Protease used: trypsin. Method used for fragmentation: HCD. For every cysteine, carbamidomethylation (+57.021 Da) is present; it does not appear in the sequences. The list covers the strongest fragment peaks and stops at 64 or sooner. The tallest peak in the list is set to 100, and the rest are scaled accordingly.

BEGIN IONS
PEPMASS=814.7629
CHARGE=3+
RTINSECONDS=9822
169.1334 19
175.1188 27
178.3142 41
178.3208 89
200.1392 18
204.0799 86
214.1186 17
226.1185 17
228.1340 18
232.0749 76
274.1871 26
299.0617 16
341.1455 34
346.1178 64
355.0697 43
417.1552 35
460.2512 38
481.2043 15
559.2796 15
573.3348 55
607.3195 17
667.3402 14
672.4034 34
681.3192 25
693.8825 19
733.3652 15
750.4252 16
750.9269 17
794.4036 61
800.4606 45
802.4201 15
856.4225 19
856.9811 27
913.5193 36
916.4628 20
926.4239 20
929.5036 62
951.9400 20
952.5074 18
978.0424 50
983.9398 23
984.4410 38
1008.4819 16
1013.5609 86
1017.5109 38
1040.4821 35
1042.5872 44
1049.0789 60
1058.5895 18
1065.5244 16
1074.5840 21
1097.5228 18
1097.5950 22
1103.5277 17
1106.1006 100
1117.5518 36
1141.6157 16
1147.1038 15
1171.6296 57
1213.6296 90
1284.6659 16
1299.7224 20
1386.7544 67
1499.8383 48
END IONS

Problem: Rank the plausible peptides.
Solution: CANAAELNVLSKELEQVLGEVR
Estimated probability: 99%
Close rivals: -

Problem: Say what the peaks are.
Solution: 175.12: y_1+, 200.14: internal LN-CO, 204.08: a_2+, 214.12: internal NV, 228.13: internal LN, 232.07: b_2+, 274.19: y_2+, 346.12: b_3+, 417.16: b_4+, 460.25: y_4+, 573.33: y_5+, 672.40: y_6+, 693.88: y_12++, 750.43: y_13++, 750.93: y_13++ isotope, 800.46: y_7+, 856.98: y_15++, 913.52: y_16++, 929.50: y_8+, 978.04: y_17++, 1013.56: y_18++, 1042.59: y_9+, 1049.08: y_19++, 1097.60: y_20-NH3++, 1106.10: y_20++, 1141.62: y_21++, 1171.63: y_10+, 1299.72: y_11+, 1386.75: y_12+, 1499.84: y_13+

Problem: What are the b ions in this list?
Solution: b2, b3 and b4.

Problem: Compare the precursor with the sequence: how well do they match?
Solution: From the calculated m/z, 814.7601, an error of +3.5 ppm follows.

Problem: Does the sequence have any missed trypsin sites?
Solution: After K12; 1 in total.